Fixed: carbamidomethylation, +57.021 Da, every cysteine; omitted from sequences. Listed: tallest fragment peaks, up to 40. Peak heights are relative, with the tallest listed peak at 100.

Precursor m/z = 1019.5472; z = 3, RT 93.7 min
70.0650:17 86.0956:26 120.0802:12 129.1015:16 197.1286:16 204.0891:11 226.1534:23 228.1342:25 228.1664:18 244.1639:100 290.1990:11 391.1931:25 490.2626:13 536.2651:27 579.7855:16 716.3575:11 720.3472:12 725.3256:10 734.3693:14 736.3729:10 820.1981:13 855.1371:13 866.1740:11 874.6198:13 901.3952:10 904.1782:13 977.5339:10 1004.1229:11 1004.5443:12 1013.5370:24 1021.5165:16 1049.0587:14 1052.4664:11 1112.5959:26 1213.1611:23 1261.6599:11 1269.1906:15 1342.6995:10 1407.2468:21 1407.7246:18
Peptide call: LNYELTVKPVILGLETDHSVVAEYEPK
Est. probability: 0.90
Mods: none
Chemical formula: C140H222N32O44
Theoretical neutral mass: 3055.6118 Da
Precursor error: +2.6 ppm
Intensity explained: 61%
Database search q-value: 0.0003
Residues the ladder does not order: L1-N2, L5-T6, K8-D17, S19-E23, P26-K27
Ions assigned: {"y2": 244.1639, "y4": 536.2651, "y9": 1021.5165, "y10++": 579.7855, "y20++": 1112.5959, "y23++": 1269.1906, "b2": 228.1342, "b3": 391.1931, "b6": 734.3693, "b24++": 1342.6995, "b25++": 1407.2468, "y1-H2O": 129.1015, "y2-H2O": 226.1534, "b6-H2O": 716.3575, "precursor-H2O+++": 1013.5370, "int. PV": 197.1286, "P immonium": 70.0650, "L/I immonium": 86.0956}

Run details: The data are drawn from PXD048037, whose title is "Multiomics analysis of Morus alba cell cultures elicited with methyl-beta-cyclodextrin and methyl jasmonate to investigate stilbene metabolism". Sample: Morus alba. Conditions of this sample: material: suspension culture cells; extract: total protein, phenol extraction, tryptic digest. Proteins were digested with trypsin. Instrument: 6550 iFunnel Q-TOF LC/MS; fragmentation: CID.